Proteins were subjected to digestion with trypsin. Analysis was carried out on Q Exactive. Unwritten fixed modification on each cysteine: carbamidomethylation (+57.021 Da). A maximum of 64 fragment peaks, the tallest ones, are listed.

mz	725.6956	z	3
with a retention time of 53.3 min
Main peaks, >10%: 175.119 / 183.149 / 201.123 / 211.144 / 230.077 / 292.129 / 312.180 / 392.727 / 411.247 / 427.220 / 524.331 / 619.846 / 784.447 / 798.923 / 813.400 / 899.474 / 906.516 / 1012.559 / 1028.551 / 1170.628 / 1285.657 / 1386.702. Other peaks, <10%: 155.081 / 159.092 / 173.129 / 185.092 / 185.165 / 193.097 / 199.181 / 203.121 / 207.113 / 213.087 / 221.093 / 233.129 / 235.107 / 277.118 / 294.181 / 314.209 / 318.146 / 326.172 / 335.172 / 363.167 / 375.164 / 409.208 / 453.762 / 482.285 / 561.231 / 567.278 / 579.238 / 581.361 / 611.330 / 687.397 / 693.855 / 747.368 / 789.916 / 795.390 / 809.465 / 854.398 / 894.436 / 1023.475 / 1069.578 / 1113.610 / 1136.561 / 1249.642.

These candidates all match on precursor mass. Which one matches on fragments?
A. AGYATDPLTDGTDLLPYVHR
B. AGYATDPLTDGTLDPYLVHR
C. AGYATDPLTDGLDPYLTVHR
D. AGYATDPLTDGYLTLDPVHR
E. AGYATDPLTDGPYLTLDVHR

Candidate B.

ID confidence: secure, 99%
Assigned peaks:
- y1, 175.119
- internal PL-CO, 183.149
- internal DP-CO, 185.092
- internal GY-CO, 193.097
- internal YA-CO, 207.113
- internal PL, 211.144
- internal DP, 213.087
- internal GY, 221.093
- internal YA, 235.107
- b3, 292.129
- y2, 312.180
- internal DPL, 326.172
- a4, 335.172
- b4, 363.167
- y6++, 392.727
- y3, 411.247
- internal TDPL, 427.220
- y4, 524.331
- b6-H2O, 561.231
- b6, 579.238
- y5, 687.397
- y12++, 693.855
- y6, 784.447
- y14-H2O++, 789.916
- y14++, 798.923
- y7, 899.474
- y8, 1012.559
- y9, 1113.610
- y10, 1170.628
- y11, 1285.657
- y12, 1386.702
Likely co-fragmented peptide: TVLIEFDSVEAAR [z=2] - b2 201.123, b3 314.209, y7 747.368, y8 894.436, y9 1023.475, y10 1136.561, y11 1249.642